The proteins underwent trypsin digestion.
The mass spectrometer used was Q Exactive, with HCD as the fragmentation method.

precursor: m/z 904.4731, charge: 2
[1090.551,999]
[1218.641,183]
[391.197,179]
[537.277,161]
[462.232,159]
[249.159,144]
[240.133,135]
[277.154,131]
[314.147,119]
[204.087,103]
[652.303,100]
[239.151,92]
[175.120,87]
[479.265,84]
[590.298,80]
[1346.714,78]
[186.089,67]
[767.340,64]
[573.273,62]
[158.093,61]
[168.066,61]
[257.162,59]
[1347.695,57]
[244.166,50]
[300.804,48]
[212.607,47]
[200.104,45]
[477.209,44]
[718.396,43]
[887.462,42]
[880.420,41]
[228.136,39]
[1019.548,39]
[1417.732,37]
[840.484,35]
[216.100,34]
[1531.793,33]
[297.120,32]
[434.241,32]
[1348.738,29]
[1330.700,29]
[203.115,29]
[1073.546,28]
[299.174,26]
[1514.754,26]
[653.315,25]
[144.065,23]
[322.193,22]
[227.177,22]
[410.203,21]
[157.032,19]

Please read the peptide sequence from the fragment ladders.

Since the precursor at m/z 904.4731 has charge 2+, its neutral mass is 1806.932 Da.

Start at 19.018 (water plus a proton) and follow the y series from the C-terminus:
y1 175.120: +156.102 = R
y2 322.193: +147.073 = F
y4 537.277: +215.084 = perhaps N + T, or Q + S (order unknown)
y5 652.303: +115.026 = D
y6 767.340: +115.037 = D
y7 880.420: +113.080 = L/I
y9 1090.551: +210.131 = perhaps L/I + P (order unknown)
y10 1218.641: +128.090 = K
y11 1346.714: +128.073 = Q
y12 1417.732: +71.018 = A
y13 1531.793: +114.061 = N
Last y -> MH+ (whole peptide): 276.15 = perhaps L/I + Y (order unknown)

b series from the N-terminal end, starting value H+ (1.007):
b2 277.154: +276.147 = perhaps L/I + Y (order unknown)
b3 391.197: +114.043 = N
b4 462.232: +71.035 = A
b5 590.298: +128.066 = Q
b6 718.396: +128.098 = K

From these steps alone: <276.147>NAQK<210.131>LDD<215.084>FR. Leu and Ile weigh the same, so both are written L.

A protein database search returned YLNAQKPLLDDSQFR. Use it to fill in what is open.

The gap of 276.147 is YL, calculated 276.147.
The gap of 210.131 is PL, calculated 210.137.
The gap of 215.084 is SQ, calculated 215.091.
The whole peptide comes to 1806.926 Da, against 1806.932 measured.

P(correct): 99%
Marked peaks: 158.093 y(1)-NH3; 175.120 y(1); 186.089 int. NA; 200.104 int. AQ; 216.100 int. SQ; 227.177 int. LL; 228.136 int. LN; 249.159 a(2); 257.162 int. QK; 277.154 b(2); 299.174 int. LNA; 314.147 int. NAQ; 322.193 y(2); 391.197 b(3); 434.241 a(4); 462.232 b(4); 537.277 y(4); 573.273 b(5)-NH3; 590.298 b(5); 652.303 y(5); 718.396 b(6); 767.340 y(6); 880.420 y(7); 1073.546 y(9)-NH3; 1090.551 y(9); 1218.641 y(10); 1346.714 y(11); 1417.732 y(12); 1514.754 y(13)-NH3; 1531.793 y(13)